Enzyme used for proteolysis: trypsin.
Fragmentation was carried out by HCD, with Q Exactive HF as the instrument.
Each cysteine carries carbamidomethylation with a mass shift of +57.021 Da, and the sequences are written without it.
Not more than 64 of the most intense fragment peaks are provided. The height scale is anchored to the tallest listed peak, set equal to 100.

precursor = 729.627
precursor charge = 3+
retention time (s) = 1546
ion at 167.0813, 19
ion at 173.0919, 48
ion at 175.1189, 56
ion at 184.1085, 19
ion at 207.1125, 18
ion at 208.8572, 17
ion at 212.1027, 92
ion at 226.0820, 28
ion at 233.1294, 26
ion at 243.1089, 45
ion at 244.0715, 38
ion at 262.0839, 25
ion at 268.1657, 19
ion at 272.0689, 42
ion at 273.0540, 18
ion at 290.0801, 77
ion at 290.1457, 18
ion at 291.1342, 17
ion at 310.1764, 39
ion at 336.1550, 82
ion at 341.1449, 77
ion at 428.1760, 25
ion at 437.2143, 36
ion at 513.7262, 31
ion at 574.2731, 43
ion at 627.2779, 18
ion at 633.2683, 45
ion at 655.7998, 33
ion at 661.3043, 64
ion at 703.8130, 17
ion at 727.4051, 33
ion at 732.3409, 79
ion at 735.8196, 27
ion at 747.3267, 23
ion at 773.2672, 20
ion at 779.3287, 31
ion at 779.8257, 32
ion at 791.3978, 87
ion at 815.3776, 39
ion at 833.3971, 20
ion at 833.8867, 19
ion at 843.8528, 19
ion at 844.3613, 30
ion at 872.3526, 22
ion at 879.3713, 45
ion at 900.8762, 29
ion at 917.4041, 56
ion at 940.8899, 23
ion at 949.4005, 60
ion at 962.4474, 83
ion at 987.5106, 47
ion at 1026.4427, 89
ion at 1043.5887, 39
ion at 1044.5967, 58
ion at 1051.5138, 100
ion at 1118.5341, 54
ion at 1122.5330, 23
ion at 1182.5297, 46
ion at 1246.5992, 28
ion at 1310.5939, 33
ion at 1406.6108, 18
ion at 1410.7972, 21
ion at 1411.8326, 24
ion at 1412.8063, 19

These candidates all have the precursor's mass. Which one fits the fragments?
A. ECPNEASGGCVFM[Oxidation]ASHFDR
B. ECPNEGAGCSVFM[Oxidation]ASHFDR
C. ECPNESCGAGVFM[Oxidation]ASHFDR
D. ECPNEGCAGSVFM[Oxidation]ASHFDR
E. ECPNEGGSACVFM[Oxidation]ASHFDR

Chosen: C (ECPNESCGAGVFM[Oxidation]ASHFDR). A count of matched b and y ions gives 14 for A, 14 for B, 18 for C, 14 for D and 14 for E.

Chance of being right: 99%
Explained peaks:
y8: 1026.44
y8-CH4SO: 962.45
y6: 732.34
b2: 290.08
PNE internal: 341.14
y5: 661.30
y17++: 949.40
y17-CH4SO++: 917.40
y1: 175.12
y10-CH4SO: 1118.53
y10: 1182.53
y7: 879.37
y17+++: 633.27
y4: 574.27
b2-H2O: 272.07
y7-CH4SO: 815.38
y3: 437.21
y12++: 655.80
y12: 1310.59
y14++ isotope: 779.83
y8++: 513.73
y14++: 779.33
y15++ isotope: 844.36
y16++: 900.88
y12-CH4SO: 1246.60
y13++: 735.82
a2: 262.08
PNES internal: 428.18
y17-NH3++: 940.89
y15++: 843.85
y2: 290.15
y13-CH4SO++: 703.81